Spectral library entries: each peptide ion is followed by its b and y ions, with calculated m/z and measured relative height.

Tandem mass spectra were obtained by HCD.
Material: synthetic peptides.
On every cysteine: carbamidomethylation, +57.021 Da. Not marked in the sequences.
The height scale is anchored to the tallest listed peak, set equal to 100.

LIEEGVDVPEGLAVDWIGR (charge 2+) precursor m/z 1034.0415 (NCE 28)
1212.6372 100.00 y11
1426.7325 18.99 y13
756.3774 17.00 b7
855.4458 10.00 b8
1311.7056 10.00 y12
646.3307 7.00 y5
232.1404 6.00 y2
531.3038 6.00 y4
641.3505 6.00 b6
986.5418 6.00 y9
816.4363 5.00 y7
1582.8224 5.00 y15
227.1754 4.00 b2
356.2180 4.00 b3
856.4361 4.00 y16^2
345.2245 2.00 y3
485.2606 2.00 b4
745.3992 2.00 y6
1525.8009 2.00 y14
1711.8650 2.00 y16
542.2820 1.00 b5
1115.5844 1.00 y10

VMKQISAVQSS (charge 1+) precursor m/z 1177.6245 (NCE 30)
487.2697 100.00 b4
857.4913 95.02 b8
758.4229 74.02 b7
600.3538 60.01 b5
985.5499 35.01 b9
687.3858 34.01 b6
359.2112 22.00 b3
1072.5819 20.00 b10
947.5156 18.99 y9
321.1405 12.00 y3

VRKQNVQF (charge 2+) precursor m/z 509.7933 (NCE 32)
725.4417 100.00 b6
626.3733 81.01 b5
294.1448 58.01 y2
363.2245 54.00 b6^2
166.0863 47.00 y1
427.2538 40.99 b7^2
853.5002 34.01 b7
512.3303 28.00 b4
256.1768 21.00 b2
313.6903 18.01 b5^2
384.2718 8.00 b3
460.2591 8.00 y7^2
763.4097 8.00 y6

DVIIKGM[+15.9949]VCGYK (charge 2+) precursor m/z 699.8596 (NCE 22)
830.3535 100.00 y7
328.1867 97.02 b3
592.8120 66.99 y10^2
958.4485 58.98 y8
536.2699 52.00 y9^2
441.2708 47.00 b4
642.3461 37.01 y11^2
1071.5326 33.01 y9
215.1026 28.00 b2
479.7279 17.00 y8^2
1252.6064 11.00 b11
147.1128 10.00 y1
367.1976 10.00 y3
527.2283 10.00 y4
872.4910 7.00 b8
1184.6166 6.00 y10
310.1761 5.00 y2
626.2966 5.00 y5
1032.5216 5.00 b9
569.3657 4.00 b5
773.3320 4.00 y6
1089.5431 4.00 b10
626.3872 3.00 b6

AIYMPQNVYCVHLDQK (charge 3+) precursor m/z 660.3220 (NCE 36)
185.1284 100.00 b2
348.1918 92.87 b3
1062.5037 88.09 y8
640.3413 76.17 y5
1275.6150 54.79 y10
275.1714 47.61 y2
390.1983 42.85 y3
899.4404 42.85 y7
750.8668 38.09 y12^2
503.2824 30.96 y4
739.4097 23.80 y6
1161.5721 19.04 y9
147.1128 14.28 y1
638.3112 9.52 y10^2
531.7555 7.14 y8^2
1500.7263 7.14 y12
1403.6736 4.76 y11

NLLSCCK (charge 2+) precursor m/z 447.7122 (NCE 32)
667.2902 100.00 y5
554.2061 91.02 y4
307.1435 46.00 y2
467.1741 34.01 y3
228.1343 26.00 b2
147.1128 16.00 y1
341.2183 9.00 b3

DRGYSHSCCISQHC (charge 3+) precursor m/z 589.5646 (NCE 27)
179.0485 100.00 y1
726.2932 62.65 b12^2
316.1074 61.43 y2
358.6592 50.59 b6^2
402.1752 43.38 b7^2
562.2058 40.97 b9^2
618.7479 36.13 b10^2
716.3110 36.13 b6
531.1980 32.52 y4
804.3127 25.29 y6
662.2639 24.10 b11^2
794.8226 24.10 b13^2
1051.3754 22.89 y8
482.1905 21.69 b8^2
644.2820 21.69 y5
579.2521 20.48 b5
964.3434 18.07 y7
526.1913 16.87 y8^2
748.2792 7.23 y12^2
638.2368 6.02 y10^2
444.1660 4.82 y3
492.2201 4.82 b4
594.7208 4.82 y9^2
803.3431 4.82 b7
1451.5791 4.82 b12

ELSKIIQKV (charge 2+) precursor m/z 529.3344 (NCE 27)
246.1812 100.00 y2
815.5349 83.35 y7
470.7949 66.65 b8^2
243.1339 50.00 b2
408.2711 50.00 y7^2
464.8131 50.00 y8^2
812.4876 50.00 b7
374.2398 33.33 y3
487.3239 33.33 y4
571.3450 33.33 b5
600.4079 33.33 y5
684.4291 33.33 b6

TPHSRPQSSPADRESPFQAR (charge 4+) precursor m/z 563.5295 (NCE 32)
685.0035 100.00 y18^3
639.3171 67.48 y17^3
538.2676 42.50 b10^2
637.3178 15.00 y11^2
495.7594 12.50 y8^2
717.3544 12.50 y19^3
199.1077 10.00 b2
836.9055 7.50 y15^2
175.1190 5.00 y1
553.2729 5.00 y9^2
610.3065 5.00 y16^3
618.3358 5.00 y5
724.3499 5.00 y13^2
558.2728 2.50 y15^3
680.8339 2.50 y12^2

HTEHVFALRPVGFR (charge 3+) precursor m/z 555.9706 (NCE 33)
764.9228 100.00 y13^2
714.3989 91.02 y12^2
649.8777 52.98 y11^2
239.1139 35.01 b2
575.3300 20.00 y5
581.3482 20.00 y10^2
531.8140 18.01 y9^2
175.1190 16.00 y1
368.1565 10.00 b3
379.2088 8.00 y3
505.2154 5.00 b4
458.2798 4.00 y8^2
546.2909 4.00 b9^2
302.6455 3.00 b5^2
376.1797 3.00 b6^2
411.6983 3.00 b7^2
746.3964 3.00 b13^2
288.1686 2.00 y5^2
253.1113 1.00 b4^2
672.8622 1.00 b12^2

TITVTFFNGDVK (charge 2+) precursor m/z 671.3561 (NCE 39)
215.1390 100.00 b2
246.1812 60.01 y2
679.3409 54.98 y6
927.4570 54.98 y8
532.2725 49.00 y5
418.2296 39.99 y4
316.1867 34.01 b3
826.4094 31.01 y7
147.1128 27.00 y1
1127.5731 22.00 y10
361.2082 12.00 y3
1026.5255 11.00 y9
415.2551 2.00 b4

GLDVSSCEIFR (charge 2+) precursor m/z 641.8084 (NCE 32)
898.4088 100.00 y7
286.1397 60.99 b3
811.3767 31.01 y6
171.1128 27.00 b2
1112.5040 27.00 y9
997.4772 20.00 y8
724.3447 13.00 y5
175.1190 10.00 y1
322.1874 9.00 y2
435.2714 7.00 y3
564.3140 5.00 y4
385.2082 3.00 b4
472.2402 1.00 b5

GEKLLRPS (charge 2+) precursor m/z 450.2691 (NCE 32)
585.3719 100.00 y5
472.2878 66.99 y4
713.4669 34.01 y6
357.2371 20.00 y6^2
203.1026 15.00 y2
359.2037 13.00 y3
428.2504 12.00 b4
187.0713 8.00 b2
349.2214 8.00 b6^2
697.4355 6.00 b6
315.1663 2.00 b3